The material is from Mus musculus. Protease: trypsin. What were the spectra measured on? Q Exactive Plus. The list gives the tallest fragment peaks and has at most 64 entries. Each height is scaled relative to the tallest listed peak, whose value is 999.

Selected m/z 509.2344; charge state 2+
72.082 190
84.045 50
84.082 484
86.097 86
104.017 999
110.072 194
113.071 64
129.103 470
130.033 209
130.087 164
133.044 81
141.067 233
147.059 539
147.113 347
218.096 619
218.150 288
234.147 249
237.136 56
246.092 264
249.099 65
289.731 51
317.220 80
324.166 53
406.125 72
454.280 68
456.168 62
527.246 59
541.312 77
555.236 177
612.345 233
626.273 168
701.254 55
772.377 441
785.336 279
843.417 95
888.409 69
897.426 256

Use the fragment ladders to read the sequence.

The precursor sits at m/z 509.2344 with charge 2+, so the neutral mass is 1016.454 Da.

The y-ion series, read from the C-terminus, with a start of 19.018 (water plus a proton):
y1 147.113: +128.095 = K
y2 218.150: +71.037 = A
y3 317.220: +99.070 = V
y4 454.280: +137.060 = H
y5 541.312: +87.032 = S
y6 612.345: +71.033 = A
y7 772.377: +160.032 = C(+57.02)
y8 843.417: +71.040 = A
Last y ion to MH+: 174.04 = possibly S + S

The b ladder begins at 1.007 (a proton) and is read from the N-terminus:
b2 246.092: +245.085 = maybe M + N; order not shown
b3 406.125: +160.033 = C(+57.02)
b ion 701.254: +295.129 = a gap (residues unknown)
What remains between the final b ion and the whole peptide (MH+, less water)? 298.20 = a gap (residues unknown)

So far the sequence reads <gap 174.04>AC(cam)ASHVAK, with masses in place of the unread parts.

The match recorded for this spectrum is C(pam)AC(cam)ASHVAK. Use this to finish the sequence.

The gap of 174.04 is C(pam), calculated 174.046.
The peptide's calculated mass is 1016.453 Da.

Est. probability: 90%
Peak identities: a2 = 218.096; a1 = 147.059; immonium K-NH3 = 84.082; y1-H2O = 129.103; y7 = 772.377; y1 = 147.113; y2 = 218.150; b2 = 246.092; y6 = 612.345; immonium H = 110.072; immonium V = 72.082; y1-NH3 = 130.087; y8 = 843.417; immonium C(cam) = 133.044; y3 = 317.220; y5 = 541.312; b3 = 406.125; y4 = 454.280; internal C(cam)ASH = 456.168; internal HV = 237.136; b6 = 701.254; internal SHV = 324.166